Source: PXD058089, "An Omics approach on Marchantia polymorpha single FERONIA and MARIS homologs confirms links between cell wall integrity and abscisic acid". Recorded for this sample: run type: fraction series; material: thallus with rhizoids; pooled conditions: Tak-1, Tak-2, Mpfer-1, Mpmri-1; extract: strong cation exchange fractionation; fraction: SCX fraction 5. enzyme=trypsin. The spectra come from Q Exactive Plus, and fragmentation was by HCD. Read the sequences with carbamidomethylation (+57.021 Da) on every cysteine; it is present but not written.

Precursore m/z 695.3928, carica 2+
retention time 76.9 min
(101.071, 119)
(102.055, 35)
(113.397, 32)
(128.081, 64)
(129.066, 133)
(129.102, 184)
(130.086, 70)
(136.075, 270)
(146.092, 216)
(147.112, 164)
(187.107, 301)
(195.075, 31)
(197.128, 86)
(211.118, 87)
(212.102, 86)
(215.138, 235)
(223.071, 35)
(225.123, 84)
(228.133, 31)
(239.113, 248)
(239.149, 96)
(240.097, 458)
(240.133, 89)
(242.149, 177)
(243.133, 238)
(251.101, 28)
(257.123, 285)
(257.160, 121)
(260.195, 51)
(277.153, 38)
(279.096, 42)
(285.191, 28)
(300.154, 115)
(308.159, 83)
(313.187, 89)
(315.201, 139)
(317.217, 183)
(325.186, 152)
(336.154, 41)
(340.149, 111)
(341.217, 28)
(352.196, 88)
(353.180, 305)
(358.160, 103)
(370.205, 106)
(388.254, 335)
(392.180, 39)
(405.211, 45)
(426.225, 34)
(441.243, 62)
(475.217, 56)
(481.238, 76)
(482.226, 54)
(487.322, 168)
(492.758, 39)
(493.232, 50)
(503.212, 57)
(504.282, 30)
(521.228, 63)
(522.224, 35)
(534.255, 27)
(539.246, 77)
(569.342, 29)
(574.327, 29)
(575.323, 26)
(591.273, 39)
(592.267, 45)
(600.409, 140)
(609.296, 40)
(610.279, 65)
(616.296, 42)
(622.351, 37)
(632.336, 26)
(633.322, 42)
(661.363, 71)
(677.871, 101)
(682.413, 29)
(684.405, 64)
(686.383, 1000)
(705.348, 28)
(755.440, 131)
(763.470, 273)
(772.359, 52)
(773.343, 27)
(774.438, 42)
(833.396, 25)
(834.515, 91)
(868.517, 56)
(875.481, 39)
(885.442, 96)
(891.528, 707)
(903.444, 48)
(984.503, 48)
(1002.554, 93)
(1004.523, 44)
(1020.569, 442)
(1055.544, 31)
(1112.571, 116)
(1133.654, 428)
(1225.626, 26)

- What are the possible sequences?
  1) QQLEGAYLVAGIK (firm)

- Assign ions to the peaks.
  147.11 [y1] | 260.20 [y2] | 317.22 [y3] | 388.25 [y4] | 487.32 [y5] | 600.41 [y6] | 763.47 [y7] | 891.53 [y9] | 1020.57 [y10] | 1133.65 [y11] | 257.12 [b2] | 370.21 [b3] | 129.10 [y1-H2O] | 130.09 [y1-NH3] | 1002.55 [y10-H2O] | 622.35 [y12-H2O 2+] | 239.11 [b2-H2O] | 240.10 [b2-NH3] | 352.20 [b3-H2O] | 353.18 [b3-NH3] | 481.24 [b4-H2O] | 482.23 [b4-NH3] | 539.25 [b5-NH3] | 609.30 [b6-H2O] | 610.28 [b6-NH3] | 772.36 [b7-H2O] | 773.34 [b7-NH3] | 885.44 [b8-H2O] | 984.50 [b9-H2O] | 1055.54 [b10-H2O] | 1112.57 [b11-H2O] | 101.07 [a1] | 686.38 [precursor-H2O 2+] | 129.07 [internal-GA] | 215.14 [internal-LE-CO] | 225.12 [internal-LE-H2O] | 228.13 [internal-VAG] | 242.15 [internal-QL] | 243.13 [internal-LE] | 277.15 [internal-YL] | 300.15 [internal-LEG] | 341.22 [internal-LVAG] | 405.21 [internal-GAYL] | 102.06 [Imm-E] | 136.08 [Imm-Y]